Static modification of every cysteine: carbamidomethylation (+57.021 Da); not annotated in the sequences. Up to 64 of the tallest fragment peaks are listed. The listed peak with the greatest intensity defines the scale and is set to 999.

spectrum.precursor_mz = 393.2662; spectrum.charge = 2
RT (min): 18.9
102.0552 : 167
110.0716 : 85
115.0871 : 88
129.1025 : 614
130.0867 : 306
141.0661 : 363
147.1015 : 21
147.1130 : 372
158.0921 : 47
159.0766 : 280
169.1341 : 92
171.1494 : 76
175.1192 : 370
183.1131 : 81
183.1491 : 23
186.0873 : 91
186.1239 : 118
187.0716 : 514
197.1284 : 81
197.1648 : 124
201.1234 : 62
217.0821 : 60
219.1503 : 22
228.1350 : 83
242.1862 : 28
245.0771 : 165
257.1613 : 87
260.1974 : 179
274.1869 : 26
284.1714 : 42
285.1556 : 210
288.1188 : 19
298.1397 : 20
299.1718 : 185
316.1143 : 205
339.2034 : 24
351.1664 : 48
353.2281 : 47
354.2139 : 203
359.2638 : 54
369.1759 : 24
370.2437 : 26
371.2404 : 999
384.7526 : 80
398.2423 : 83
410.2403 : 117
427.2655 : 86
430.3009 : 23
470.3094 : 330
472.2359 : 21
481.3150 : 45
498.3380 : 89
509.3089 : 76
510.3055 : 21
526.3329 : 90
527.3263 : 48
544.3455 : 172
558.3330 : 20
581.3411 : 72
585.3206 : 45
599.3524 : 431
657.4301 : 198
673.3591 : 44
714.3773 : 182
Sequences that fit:
1. KINAVIK 0.99
Modified residues: none
Molecular formula: C36H68N10O9
Monoisotopic mass: 784.5171 Da
Precursor error: +1.0 ppm
Matched intensity: 33%
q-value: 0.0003
Matched peaks: y1-H2O = 129.1025, y1-NH3 = 130.0867, y1 = 147.1130, b2 = 242.1862, y2 = 260.1974, int. NAV = 285.1556, int. INA = 299.1718, b3-NH3 = 339.2034, y3 = 359.2638, p-NH3^2 = 384.7526, int. INAV = 398.2423, b4-NH3 = 410.2403, b4 = 427.2655, y4 = 430.3009, a5 = 498.3380, b5-NH3 = 509.3089, b5 = 526.3329, y5 = 544.3455, y6 = 657.4301
Further peaks fit a co-eluting peptide: ADEVPVR (2+, m/z 393.21): y1 = 175.1192, b2 = 187.0716, y2 = 274.1869, b3 = 316.1143, y3 = 371.2404, y4 = 470.3094, y5 = 599.3524, y6 = 714.3773

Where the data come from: The sample was prepared from Bacillus amyloliquefaciens. Culture supernatant proteins precipitated with ammonium sulfate, FASP digestion with trypsin, C18 desalting; nanoLC-MS/MS on C18 (60 min gradient) with Q Exactive, positive mode, data-dependent top10 HCD. Sample conditions: strain: Ba168 (CGMCC 6462); material: culture supernatant proteins; medium: inorganic nitrogen medium (glucose, ammonium sulfate); time: 72 h; extract: ammonium sulfate precipitate, tryptic digest. Enzyme: trypsin. Run on Q Exactive.